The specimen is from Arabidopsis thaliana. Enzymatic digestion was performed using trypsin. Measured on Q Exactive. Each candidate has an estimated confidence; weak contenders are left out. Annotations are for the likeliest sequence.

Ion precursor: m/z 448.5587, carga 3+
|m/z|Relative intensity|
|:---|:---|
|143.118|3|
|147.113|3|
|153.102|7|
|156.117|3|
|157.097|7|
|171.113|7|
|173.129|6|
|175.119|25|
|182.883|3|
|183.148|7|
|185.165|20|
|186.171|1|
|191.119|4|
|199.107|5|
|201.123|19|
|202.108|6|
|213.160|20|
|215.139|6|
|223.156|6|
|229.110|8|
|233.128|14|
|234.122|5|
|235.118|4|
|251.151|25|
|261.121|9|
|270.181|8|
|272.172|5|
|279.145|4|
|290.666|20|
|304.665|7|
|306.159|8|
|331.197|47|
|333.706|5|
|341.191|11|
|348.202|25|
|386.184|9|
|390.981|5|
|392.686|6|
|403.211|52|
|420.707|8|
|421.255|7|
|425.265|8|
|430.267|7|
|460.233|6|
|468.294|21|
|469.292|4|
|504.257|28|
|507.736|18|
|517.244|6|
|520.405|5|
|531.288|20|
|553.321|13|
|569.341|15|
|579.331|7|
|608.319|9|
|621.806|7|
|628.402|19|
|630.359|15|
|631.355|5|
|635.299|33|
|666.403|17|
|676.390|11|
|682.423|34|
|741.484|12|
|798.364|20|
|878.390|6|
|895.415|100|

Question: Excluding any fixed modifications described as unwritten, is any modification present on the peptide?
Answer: No.

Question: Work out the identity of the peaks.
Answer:
- 175.119: y1
- 306.159: y2
- 403.211: y3
- 202.108: y3²⁺
- 504.257: y4
- 635.299: y5
- 798.364: y6
- 895.415: y7
- 621.806: y10²⁺
- 199.107: b2
- 420.707: b7²⁺
- 386.184: y3-NH3
- 878.390: y7-NH3
- 507.736: y8-H2O²⁺
- 171.113: a2
- 348.202: internal PLH
- 608.319: internal PLHPY

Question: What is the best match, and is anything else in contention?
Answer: TPLHPYMTPMR
Match probability: 99%

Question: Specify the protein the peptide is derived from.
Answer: Putative transcription elongation factor SPT5 homolog 1 (At4g08350, Q9STN3), residues 785 to 795.